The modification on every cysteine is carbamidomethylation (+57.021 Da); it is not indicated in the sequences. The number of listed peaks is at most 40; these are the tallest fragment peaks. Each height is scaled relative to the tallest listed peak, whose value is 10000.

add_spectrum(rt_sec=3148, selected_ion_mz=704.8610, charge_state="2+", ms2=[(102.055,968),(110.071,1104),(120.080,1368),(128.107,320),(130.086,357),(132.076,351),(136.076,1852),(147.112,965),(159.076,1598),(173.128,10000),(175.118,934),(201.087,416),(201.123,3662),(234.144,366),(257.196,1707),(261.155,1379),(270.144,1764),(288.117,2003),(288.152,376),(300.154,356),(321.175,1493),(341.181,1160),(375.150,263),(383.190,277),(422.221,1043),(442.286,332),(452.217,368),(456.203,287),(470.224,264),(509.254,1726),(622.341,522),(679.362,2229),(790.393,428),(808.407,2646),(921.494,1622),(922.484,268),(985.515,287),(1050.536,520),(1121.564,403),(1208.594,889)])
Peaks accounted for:
  102.055 immonium E
  130.086 y1-NH3
  147.112 y1
  159.076 int SA
  173.128 a2
  201.087 int AE
  201.123 b2
  234.144 y2
  270.144 b3-H2O
  288.117 int SAE
  288.152 b3
  300.154 int IEG
  321.175 y3
  341.181 b4-H2O
  422.221 y4
  470.224 b5-H2O
  509.254 y5
  622.341 y6
  679.362 y7
  790.393 y8-H2O
  808.407 y8
  921.494 y9
  1050.536 y10
  1121.564 y11
  1208.594 y12
Potential peptides:
1) SLSAEIEGLSTSSK (high, 99%)
Mods: none
Formula: C58H101N15O25
Monoisotopic mass: 1407.7093 Da
Residues whose order the peaks leave open: S1-L2

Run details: Experimental condition: material: cell pellet. Protease used: trypsin. Spectra were acquired on Q Exactive.